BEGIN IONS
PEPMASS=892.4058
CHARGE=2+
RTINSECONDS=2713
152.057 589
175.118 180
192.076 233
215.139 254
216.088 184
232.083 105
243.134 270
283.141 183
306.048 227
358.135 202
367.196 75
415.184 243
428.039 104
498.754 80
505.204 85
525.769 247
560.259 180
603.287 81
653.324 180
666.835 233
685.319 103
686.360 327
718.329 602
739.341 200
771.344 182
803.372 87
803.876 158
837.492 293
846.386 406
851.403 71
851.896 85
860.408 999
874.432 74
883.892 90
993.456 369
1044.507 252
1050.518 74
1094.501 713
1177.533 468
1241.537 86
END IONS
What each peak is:
mz,ion
560.259,y4
718.329,y6 +GT
846.386,y7 +Q
993.456,y8 +F
1094.501,y9 +T
1241.537,y10 +M[Oxidation]
685.319,y11^2 +K
771.344,y13^2 +GD
243.134,b2 +IE
415.184,b4 +GD
1177.533,y10-CH4SO
653.324,y11-CH4SO^2
739.341,y13-CH4SO^2
874.432,b8-CH4SO
215.139,a2
860.408,prec-CH4SO^2
883.892,prec-NH3^2
Assignment: IEGDKM[Oxidation]TFQGTC[Carbamidomethyl]QRP (prob. 0.99)
Monoisotopic mass: 1782.8029 Da | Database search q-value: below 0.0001 | Organism: Ruegeria pomeroyi | Residues whose order the peaks leave open: I1-E2, G3-D4, G10-T11, C12-P15

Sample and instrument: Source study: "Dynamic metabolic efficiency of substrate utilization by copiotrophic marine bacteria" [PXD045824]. The study covers Alteromonas macleodii and Ruegeria pomeroyi DSS-3. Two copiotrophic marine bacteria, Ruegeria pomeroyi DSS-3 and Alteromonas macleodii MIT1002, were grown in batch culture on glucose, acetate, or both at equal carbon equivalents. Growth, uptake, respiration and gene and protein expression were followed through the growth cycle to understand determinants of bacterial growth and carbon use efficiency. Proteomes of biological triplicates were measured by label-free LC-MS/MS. Sample details: strain: DSS-3; material: cells; medium: glucose + acetate. Proteolytic enzyme: trypsin. Analysis was carried out on Orbitrap Fusion.